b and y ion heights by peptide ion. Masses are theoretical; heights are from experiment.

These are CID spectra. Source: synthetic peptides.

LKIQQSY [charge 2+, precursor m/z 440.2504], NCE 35
182.081  47 y1
242.186  71 b2
269.113  48 y2
349.713  11 b6²⁺
355.270  16 b3
383.708  23 y6²⁺
397.172  52 y3
483.329  45 b4
525.230  15 y4
611.388  42 b5
638.314  100 y5
698.420  61 b6
766.409  8 y6

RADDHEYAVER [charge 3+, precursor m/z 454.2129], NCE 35
175.119  11 y1
228.146  1 b2
237.637  1 y4²⁺
298.133  56 b5²⁺
304.162  18 y2
319.169  3 y5²⁺
343.172  55 b3
362.654  89 b6²⁺
383.690  2 y6²⁺
403.230  24 y3
444.186  31 b7²⁺
458.199  22 b4
474.267  54 y4
479.704  21 b8²⁺
509.733  48 y8²⁺
529.239  8 b9²⁺
593.760  15 b10²⁺
595.258  43 b5
602.765  2 y10²⁺
637.330  100 y5
724.301  8 b6
766.373  36 y6

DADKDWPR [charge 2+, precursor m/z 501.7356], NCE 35
175.119  5 y1
187.071  4 b2
272.172  17 y2
273.114  2 b5²⁺
302.098  4 b3
351.190  21 y5²⁺
408.704  32 y6²⁺
430.193  11 b4
444.222  70 y7²⁺
458.251  100 y3
545.220  59 b5
573.278  46 y4
701.373  14 y5
731.299  8 b6
816.400  9 y6
828.352  1 b7

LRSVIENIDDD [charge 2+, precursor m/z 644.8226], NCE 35
249.072  11 y2
270.192  4 b2
357.224  2 b3
364.099  15 y3
406.735  3 b7²⁺
456.293  14 b4
463.277  13 b8²⁺
477.183  12 y4
520.790  13 b9²⁺
569.377  66 b5
578.304  100 b10²⁺
588.281  7 y10²⁺
591.226  21 y5
698.420  35 b6
720.268  27 y6
812.462  24 b7
833.352  9 y7
925.547  75 b8
1019.453  5 y9
1040.573  29 b9

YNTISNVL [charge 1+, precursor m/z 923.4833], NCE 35
379.161  3 b3
432.245  3 y4
492.245  5 b4
545.329  4 y5
579.277  4 b5
646.377  5 y6
693.320  9 b6
792.389  100 b7

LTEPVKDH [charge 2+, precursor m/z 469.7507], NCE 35
156.077  6 y1
215.139  14 b2
249.637  6 y4²⁺
271.104  3 y2
298.164  6 y5²⁺
344.182  5 b3
362.685  8 y6²⁺
392.216  15 b7²⁺
399.199  6 y3
413.209  24 y7²⁺
441.234  4 b4
498.267  6 y4
540.303  2 b5
595.320  100 y5
668.398  1 b6
724.362  26 y6
783.425  9 b7
825.410  5 y7

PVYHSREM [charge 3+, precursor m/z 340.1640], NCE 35
150.058  3 y1
197.128  21 b2
249.129  66 b4²⁺
261.621  3 y4²⁺
279.101  2 y2
292.645  3 b5²⁺
330.150  38 y5²⁺
360.192  5 b3
370.696  5 b6²⁺
411.682  93 y6²⁺
435.202  100 y3
461.216  98 y7²⁺
497.251  3 b4
522.234  64 y4
659.293  7 y5

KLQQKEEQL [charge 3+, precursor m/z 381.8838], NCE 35
132.102  5 y1
249.655  1 b4²⁺
313.703  2 b5²⁺
370.245  41 b3
442.745  4 b7²⁺
451.733  3 y7²⁺
498.303  10 b4
506.775  100 b8²⁺

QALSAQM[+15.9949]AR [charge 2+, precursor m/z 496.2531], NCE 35
175.119  10 y1
200.103  14 b2
246.156  19 y2
313.187  24 b3
340.163  48 y6²⁺
393.191  38 y3
396.705  48 y7²⁺
400.219  10 b4
432.224  5 y8²⁺
471.256  14 b5
521.250  95 y4
592.287  71 y5
679.319  100 y6
792.403  38 y7

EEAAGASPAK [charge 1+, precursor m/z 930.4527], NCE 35
315.203  54 y3
330.130  6 b3
401.167  2 b4
402.235  42 y4
473.272  10 y5
529.225  10 b6
530.293  36 y6
601.330  38 y7
616.257  20 b7
672.367  100 y8
713.310  10 b8
784.347  28 b9
801.410  34 y9

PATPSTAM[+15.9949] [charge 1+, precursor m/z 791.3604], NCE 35
270.145  1 b3
338.138  2 y3
425.170  2 y4
454.230  4 b5
522.223  100 y5
555.277  6 b6
623.271  30 y6
626.314  26 b7

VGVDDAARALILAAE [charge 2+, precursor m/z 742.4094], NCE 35
219.098  4 y2
256.166  3 b3
290.135  9 y3
371.193  6 b4
403.219  24 y4
428.220  1 b9²⁺
464.285  2 y9²⁺
484.762  10 b10²⁺
486.219  4 b5
499.803  6 y10²⁺
516.303  17 y5
541.304  28 b11²⁺
557.257  7 b6
597.846  36 b12²⁺
614.830  3 y12²⁺
628.294  6 b7
629.387  9 y6
633.364  100 b13²⁺
664.364  2 y13²⁺
668.883  71 b14²⁺
692.875  3 y14²⁺
700.424  7 y7
784.395  7 b8
855.432  8 b9
856.525  18 y8
927.562  13 y9
968.516  39 b10
998.599  8 y10
1081.600  81 b11
1113.626  4 y11
1194.684  44 b12
1228.653  3 y12
1265.721  11 b13

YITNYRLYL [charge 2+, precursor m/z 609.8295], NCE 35
277.155  22 b2
295.165  14 y2
364.211  2 y5²⁺
378.202  6 b3
406.208  3 b6²⁺
408.249  6 y3
462.751  4 b7²⁺
471.756  9 y7²⁺
492.245  2 b4
544.282  100 b8²⁺
564.350  14 y4
655.309  4 b5
727.414  8 y5
811.410  9 b6
841.457  11 y6
924.494  17 b7
942.504  74 y7
1087.557  9 b8